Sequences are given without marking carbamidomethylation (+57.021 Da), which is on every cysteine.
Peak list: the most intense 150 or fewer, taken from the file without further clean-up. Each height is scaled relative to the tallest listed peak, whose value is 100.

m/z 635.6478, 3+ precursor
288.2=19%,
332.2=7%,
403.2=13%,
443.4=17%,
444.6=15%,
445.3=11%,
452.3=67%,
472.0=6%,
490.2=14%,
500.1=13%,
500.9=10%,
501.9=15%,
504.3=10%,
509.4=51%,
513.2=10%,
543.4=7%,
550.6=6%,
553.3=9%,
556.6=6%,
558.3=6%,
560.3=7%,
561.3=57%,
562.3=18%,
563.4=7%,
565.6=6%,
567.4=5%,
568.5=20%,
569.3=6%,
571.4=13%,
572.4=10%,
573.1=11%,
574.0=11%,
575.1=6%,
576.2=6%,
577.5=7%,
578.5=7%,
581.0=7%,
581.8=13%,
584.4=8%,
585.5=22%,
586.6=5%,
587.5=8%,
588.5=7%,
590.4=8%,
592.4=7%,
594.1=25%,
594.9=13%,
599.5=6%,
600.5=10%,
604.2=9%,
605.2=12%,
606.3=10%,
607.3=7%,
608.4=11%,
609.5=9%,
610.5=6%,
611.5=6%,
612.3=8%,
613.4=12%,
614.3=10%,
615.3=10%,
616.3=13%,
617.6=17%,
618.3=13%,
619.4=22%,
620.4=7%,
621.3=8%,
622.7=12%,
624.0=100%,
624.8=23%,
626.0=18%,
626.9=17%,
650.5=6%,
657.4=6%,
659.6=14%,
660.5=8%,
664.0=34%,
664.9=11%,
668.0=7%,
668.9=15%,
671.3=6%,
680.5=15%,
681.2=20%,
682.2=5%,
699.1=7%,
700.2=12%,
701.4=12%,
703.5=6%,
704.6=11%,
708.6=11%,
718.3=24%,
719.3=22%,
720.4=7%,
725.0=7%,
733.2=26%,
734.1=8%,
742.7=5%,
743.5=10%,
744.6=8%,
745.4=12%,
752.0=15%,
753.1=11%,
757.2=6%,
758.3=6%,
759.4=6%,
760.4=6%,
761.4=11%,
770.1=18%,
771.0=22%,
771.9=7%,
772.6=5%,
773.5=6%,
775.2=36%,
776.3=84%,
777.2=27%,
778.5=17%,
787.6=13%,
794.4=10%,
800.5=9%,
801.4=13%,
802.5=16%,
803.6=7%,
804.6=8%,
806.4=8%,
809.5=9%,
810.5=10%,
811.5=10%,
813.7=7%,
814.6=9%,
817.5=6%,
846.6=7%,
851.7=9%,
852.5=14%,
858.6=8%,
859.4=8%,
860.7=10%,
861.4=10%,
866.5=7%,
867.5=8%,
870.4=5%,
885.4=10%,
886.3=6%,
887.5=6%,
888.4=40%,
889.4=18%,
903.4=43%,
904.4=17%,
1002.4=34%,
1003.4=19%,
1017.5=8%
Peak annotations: 288.2 y2 | 504.3 y4 | 561.3 y5 | 719.3 y7 | 806.4 y8 | 903.4 y9 | 452.3 y9^2 | 1017.5 y10 | 509.4 y10^2 | 708.6 y14^2 | 787.6 y16^2 | 332.2 b3 | 490.2 b5 | 605.2 b6 | 718.3 b7 | 888.4 b9 | 1002.4 b10 | 501.9 b10^2 | 809.5 b17^2 | 664.0 b14-H2O^2 | 403.2 y3 or b4 | 752.0 y15^2 or b16^2 | 562.3 y5 iso1 | 720.4 y7 iso1 | 889.4 b9 iso1 | 904.4 y9 iso1 | 1003.4 b10 iso1
Putative IDs:
#1 AIM[Oxidation]ASDLGLNPSSAGTDIR, confident
Mods: oxidation on M3
Elemental formula: C78H133N23O30S
Calculated monoisotopic mass: 1903.9309 Da
Precursor error: -4.9 ppm
Explained intensity: 30%
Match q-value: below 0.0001
Observed mass: 1903.922 Da
Order taken from the database: A1-M3, A4-S5, G8-L9, S13-A14, T16-D17, I18-R19

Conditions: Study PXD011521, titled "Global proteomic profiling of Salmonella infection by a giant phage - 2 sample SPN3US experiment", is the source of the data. Cleavage enzyme: trypsin. Data were collected on LTQ Orbitrap Velos. MS2 resolution: low (0.5 m/z tolerance).